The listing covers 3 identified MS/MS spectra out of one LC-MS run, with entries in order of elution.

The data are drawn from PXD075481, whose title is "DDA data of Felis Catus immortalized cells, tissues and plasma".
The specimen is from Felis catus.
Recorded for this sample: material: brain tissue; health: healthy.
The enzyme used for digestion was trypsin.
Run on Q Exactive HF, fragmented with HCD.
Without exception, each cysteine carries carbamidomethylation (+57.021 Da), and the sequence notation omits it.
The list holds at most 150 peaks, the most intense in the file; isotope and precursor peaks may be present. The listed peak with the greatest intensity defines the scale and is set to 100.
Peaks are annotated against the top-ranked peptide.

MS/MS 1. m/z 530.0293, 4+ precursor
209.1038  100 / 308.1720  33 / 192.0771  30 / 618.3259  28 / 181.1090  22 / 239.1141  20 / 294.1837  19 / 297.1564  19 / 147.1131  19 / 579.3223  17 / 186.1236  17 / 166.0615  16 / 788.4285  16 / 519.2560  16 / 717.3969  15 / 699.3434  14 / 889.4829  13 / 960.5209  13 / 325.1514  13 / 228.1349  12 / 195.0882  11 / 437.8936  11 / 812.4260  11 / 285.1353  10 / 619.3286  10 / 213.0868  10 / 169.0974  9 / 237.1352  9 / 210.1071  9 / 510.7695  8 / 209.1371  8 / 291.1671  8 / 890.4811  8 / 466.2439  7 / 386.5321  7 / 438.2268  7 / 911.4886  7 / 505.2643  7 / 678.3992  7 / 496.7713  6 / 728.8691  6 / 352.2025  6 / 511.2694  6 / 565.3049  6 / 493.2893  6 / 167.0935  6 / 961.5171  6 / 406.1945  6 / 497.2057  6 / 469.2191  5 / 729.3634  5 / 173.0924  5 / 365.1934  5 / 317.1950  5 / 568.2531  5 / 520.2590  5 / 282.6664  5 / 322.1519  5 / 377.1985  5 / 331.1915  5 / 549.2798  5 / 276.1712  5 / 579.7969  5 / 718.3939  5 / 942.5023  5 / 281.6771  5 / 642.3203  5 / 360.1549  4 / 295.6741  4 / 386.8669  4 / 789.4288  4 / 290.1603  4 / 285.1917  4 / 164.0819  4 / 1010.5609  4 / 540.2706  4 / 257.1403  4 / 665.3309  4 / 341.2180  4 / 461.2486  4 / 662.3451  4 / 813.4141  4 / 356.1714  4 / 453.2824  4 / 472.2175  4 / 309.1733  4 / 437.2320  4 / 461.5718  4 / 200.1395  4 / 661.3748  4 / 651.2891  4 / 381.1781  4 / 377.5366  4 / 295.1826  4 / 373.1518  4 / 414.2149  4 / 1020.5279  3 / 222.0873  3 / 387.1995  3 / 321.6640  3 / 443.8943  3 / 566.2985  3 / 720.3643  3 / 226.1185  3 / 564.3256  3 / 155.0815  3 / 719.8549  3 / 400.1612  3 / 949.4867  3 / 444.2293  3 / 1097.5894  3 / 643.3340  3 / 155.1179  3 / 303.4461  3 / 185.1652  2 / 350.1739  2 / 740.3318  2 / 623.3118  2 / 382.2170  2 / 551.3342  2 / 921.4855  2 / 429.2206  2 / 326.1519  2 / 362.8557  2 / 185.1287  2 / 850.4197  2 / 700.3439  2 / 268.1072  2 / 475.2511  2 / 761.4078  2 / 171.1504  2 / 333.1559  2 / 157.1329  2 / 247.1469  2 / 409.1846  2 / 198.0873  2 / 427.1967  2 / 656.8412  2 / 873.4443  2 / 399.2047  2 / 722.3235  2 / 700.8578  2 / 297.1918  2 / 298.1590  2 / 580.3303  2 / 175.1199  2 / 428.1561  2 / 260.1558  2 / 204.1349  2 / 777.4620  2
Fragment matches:
147.11 → y1
294.18 → y2
519.26 → y5
618.33 → y6
717.40 → y7
788.43 → y8
889.48 → y9
960.52 → y10
1097.59 → y11
549.28 → y11 2+
728.87 → y14 2+
209.10 → b2
308.17 → b3
365.19 → b4
493.29 → b5
247.15 → b5 2+
295.67 → b6 2+
661.37 → b7
331.19 → b7 2+
873.44 → b9
437.23 → b9 2+
1020.53 → b10
510.77 → b10 2+
386.53 → b11 3+
665.33 → b13 2+
443.89 → b13 3+
700.86 → b14 2+
276.17 → y2-H2O
942.50 → y10-H2O
719.85 → y14-H2O 2+
720.36 → y14-NH3 2+
290.16 → b3-H2O
181.11 → a2
155.08 → AT-H2O internal
169.10 → PA internal
173.09 → AT internal
186.12 → GK internal
213.09 → PD internal
237.14 → HV internal
257.14 → FH-CO internal
285.14 → FH internal
285.19 → VGK internal
297.19 → KPA internal
325.15 → VD[-18.0106]GA internal
356.17 → FHA internal
360.15 → PDF internal
373.15 → D[-18.0106]GAF internal
381.18 → PAPD internal
400.16 → DFH internal
568.25 → PDFHA internal
210.11 → b2 13C
309.17 → b3 13C
326.15 → VD[-18.0106]GA internal 13C
386.87 → b11 3+ 13C
387.20 → b11 3+ 13C2
444.23 → b13 3+ 13C
511.27 → b10 2+ 13C
520.26 → y5 13C
619.33 → y6 13C
718.39 → y7 13C
789.43 → y8 13C
890.48 → y9 13C
961.52 → y10 13C
Possible sequences: {"AHVGKPAPDFHATAVVD[-18.0106]GAFK": "85%"}
PTMs: dehydration on D17 | Monoisotopic mass: 2116.0854 Da | Precursor error: +1.3 ppm | Share of listed intensity explained: 57% | Bonds covered: 16 of 20 | Protein's organism: Felis catus | Order not fixed by the main ion series: A1-H2, P8-D9, D17-A19

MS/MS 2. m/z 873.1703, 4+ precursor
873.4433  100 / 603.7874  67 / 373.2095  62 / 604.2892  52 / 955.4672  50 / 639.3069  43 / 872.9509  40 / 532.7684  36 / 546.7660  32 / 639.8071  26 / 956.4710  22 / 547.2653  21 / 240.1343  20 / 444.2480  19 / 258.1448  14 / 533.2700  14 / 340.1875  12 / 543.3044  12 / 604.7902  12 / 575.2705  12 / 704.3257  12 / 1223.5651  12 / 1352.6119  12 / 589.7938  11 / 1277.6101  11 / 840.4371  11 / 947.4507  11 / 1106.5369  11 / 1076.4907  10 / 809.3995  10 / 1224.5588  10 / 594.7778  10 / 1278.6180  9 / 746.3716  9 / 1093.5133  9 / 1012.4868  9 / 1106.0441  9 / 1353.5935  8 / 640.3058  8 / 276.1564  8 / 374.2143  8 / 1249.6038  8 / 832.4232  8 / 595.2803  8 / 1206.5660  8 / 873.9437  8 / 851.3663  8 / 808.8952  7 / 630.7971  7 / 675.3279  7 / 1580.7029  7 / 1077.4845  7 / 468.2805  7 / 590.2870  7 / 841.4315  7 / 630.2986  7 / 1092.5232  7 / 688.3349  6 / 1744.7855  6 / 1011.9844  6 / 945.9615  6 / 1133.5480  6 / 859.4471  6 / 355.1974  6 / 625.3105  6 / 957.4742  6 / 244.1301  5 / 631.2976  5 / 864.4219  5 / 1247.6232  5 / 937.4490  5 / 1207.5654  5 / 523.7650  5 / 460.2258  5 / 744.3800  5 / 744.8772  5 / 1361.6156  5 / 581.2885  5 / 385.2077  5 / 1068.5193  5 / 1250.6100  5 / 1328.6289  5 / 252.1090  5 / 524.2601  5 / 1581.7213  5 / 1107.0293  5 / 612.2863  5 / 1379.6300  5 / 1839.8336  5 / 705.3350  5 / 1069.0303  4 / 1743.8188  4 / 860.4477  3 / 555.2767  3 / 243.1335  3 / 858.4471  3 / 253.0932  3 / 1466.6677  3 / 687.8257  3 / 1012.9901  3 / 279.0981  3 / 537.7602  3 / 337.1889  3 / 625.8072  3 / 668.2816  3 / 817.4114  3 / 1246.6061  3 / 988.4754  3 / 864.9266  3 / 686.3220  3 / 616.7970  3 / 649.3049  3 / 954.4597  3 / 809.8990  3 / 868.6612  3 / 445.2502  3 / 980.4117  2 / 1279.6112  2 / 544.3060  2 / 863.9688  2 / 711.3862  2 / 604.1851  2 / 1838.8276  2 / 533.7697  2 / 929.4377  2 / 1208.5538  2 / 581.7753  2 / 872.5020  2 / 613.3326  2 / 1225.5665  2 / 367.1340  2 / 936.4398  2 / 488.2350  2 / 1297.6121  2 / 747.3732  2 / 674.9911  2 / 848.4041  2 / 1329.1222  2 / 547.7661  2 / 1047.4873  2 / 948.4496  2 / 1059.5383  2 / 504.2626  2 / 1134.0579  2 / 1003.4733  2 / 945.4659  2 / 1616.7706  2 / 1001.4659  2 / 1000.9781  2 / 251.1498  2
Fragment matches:
276.16 → y2
373.21 → y3
444.25 → y4
704.33 → y6
832.42 → y7
947.45 → y8
1076.49 → y9
1223.57 → y10
612.29 → y10 2+
1352.61 → y11
1580.70 → y13
936.44 → y15 2+
1000.98 → y16 2+
1106.04 → y18 2+
543.30 → b4
711.39 → b6
840.44 → b7
955.47 → b8
1092.52 → b9
546.77 → b9 2+
1206.57 → b10
603.79 → b10 2+
1277.61 → b11
639.31 → b11 2+
687.83 → b12 2+
744.38 → b13 2+
1616.77 → b14
808.90 → b14 2+
954.46 → b16 2+
1011.98 → b17 2+
674.99 → b17 3+
1068.52 → b18 2+
1328.63 → b22 2+
258.14 → y2-H2O
355.20 → y3-H2O
686.32 → y6-H2O
929.44 → y8-H2O
668.28 → y11-NH3 2+
937.45 → b8-H2O
537.76 → b9-H2O 2+
594.78 → b10-H2O 2+
630.30 → b11-H2O 2+
630.80 → b11-NH3 2+
864.42 → b15-NH3 2+
945.47 → b16-H2O 2+
945.96 → b16-NH3 2+
1003.47 → b17-NH3 2+
1059.54 → b18-H2O 2+
1249.60 → a11
243.13 → IE internal
244.13 → DK internal
252.11 → HN internal
253.09 → DH internal
279.10 → YD internal
340.19 → PIE internal
367.13 → DHN internal
460.23 → KEMA internal
468.28 → PIEK internal
746.37 → PIEKYD internal
374.21 → y3 13C
445.25 → y4 13C
544.31 → b4 13C
547.27 → b9 2+ 13C
547.77 → b9 2+ 13C2
595.28 → b10-H2O 2+ 13C
604.29 → b10 2+ 13C
604.79 → b10 2+ 13C2
631.30 → b11-NH3 2+ 13C
639.81 → b11 2+ 13C
640.31 → b11 2+ 13C2
675.33 → b17 3+ 13C
705.34 → y6 13C
744.88 → b13 2+ 13C
747.37 → PIEKYD internal 13C
809.40 → b14 2+ 13C
809.90 → b14 2+ 13C2
864.93 → b15-NH3 2+ 13C
948.45 → y8 13C
956.47 → b8 13C
957.47 → b8 13C2
1012.49 → b17 2+ 13C
1012.99 → b17 2+ 13C2
1069.03 → b18 2+ 13C
1077.48 → y9 13C
1106.54 → y18 2+ 13C
1107.03 → y18 2+ 13C2
1207.57 → b10 13C
1224.56 → y10 13C
1225.57 → y10 13C2
1250.61 → a11 13C
1278.62 → b11 13C
1279.61 → b11 13C2
1329.12 → b22 2+ 13C
Possible sequences: {"LSWRPAEDHNAPIEKYDIEFEDKEMAPEK via the M+2 peak": "99%"}
PTMs: none | Monoisotopic mass: 3486.6402 Da | Share of listed intensity explained: 67% | Bonds covered: 21 of 28 | Protein's organism: Felis catus | Order not fixed by the main ion series: L1-R4, P5-A6, K15-Y16, E24-M25, E28-K29

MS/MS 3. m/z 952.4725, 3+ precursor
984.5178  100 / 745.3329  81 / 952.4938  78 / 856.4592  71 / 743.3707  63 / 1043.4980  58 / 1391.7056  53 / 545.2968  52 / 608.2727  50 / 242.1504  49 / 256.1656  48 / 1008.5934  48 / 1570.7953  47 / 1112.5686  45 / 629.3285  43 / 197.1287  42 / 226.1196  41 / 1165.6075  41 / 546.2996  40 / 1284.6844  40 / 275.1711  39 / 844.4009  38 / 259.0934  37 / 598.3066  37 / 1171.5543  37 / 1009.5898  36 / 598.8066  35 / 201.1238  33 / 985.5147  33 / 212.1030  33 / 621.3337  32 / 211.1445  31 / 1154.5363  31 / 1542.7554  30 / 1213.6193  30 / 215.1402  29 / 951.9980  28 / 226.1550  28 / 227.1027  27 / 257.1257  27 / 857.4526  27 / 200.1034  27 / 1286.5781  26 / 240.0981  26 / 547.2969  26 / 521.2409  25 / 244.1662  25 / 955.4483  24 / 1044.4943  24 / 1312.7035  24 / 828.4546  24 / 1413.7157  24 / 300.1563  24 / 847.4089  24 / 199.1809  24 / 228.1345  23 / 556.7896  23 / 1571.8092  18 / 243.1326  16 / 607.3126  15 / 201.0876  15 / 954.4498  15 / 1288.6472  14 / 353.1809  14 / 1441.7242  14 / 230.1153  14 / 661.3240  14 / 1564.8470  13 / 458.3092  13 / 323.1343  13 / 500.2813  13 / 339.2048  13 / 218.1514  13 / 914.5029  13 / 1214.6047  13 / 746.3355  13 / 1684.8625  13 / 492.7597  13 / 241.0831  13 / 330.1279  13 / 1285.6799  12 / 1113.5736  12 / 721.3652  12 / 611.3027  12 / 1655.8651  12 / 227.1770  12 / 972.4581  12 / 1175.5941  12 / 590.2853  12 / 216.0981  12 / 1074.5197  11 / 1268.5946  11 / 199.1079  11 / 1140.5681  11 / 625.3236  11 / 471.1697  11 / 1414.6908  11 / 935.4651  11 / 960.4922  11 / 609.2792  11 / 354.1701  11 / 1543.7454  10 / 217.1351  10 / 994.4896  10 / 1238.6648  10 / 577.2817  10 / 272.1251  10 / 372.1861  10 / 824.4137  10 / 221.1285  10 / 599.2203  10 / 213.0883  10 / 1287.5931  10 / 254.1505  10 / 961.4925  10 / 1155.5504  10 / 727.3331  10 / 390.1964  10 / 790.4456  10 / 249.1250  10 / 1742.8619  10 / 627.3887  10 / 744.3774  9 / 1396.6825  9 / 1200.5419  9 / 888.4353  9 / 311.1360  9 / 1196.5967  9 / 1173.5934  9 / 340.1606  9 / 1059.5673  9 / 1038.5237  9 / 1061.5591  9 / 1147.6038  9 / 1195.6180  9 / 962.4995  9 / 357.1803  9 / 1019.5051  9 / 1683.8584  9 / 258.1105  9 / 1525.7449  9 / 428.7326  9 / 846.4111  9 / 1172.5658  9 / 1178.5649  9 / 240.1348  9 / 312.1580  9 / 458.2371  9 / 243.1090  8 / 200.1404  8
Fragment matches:
218.15 → y2
275.17 → y3
390.20 → y4
521.24 → y5
608.27 → y6
745.33 → y7
844.40 → y8
972.46 → y9
1043.50 → y10
1171.55 → y11
1742.86 → y16
500.28 → b4
629.33 → b5
743.37 → b6
372.19 → b6 2+
856.46 → b7
428.73 → b7 2+
984.52 → b8
492.76 → b8 2+
1112.57 → b9
556.79 → b9 2+
1213.62 → b10
607.31 → b10 2+
1312.70 → b11
1441.72 → b12
721.37 → b12 2+
1570.80 → b13
1683.86 → b14
200.14 → y2-H2O
201.12 → y2-NH3
727.33 → y7-H2O
954.45 → y9-H2O
955.45 → y9-NH3
1154.54 → y11-NH3
577.28 → y11-H2O 2+
1195.62 → b10-H2O
1196.60 → b10-NH3
598.31 → b10-H2O 2+
828.45 → a7
1655.87 → a14
200.10 → QA internal
212.10 → QT-H2O internal
215.14 → EL-CO internal
228.13 → NL internal
230.12 → QT internal
241.08 → EE-H2O internal
242.15 → LQ internal
243.13 → EL internal
257.13 → QQ internal
259.09 → EE internal
357.18 → LEN internal
471.17 → HSMD internal
598.81 → b10-H2O 2+ 13C
609.28 → y6 13C
744.38 → b6 13C
746.34 → y7 13C
985.51 → b8 13C
1044.49 → y10 13C
1113.57 → b9 13C
1172.57 → y11 13C
1571.81 → b13 13C
1684.86 → b14 13C
Possible sequences: {"TRELENLQQTVEELQAQVHSMDGAK via the M+1 peak": "99%"}
PTMs: none | Monoisotopic mass: 2853.3927 Da | Share of listed intensity explained: 50% | Bonds covered: 20 of 24 | Protein's organism: Felis catus | Order not fixed by the main ion series: T1-L4, A24-K25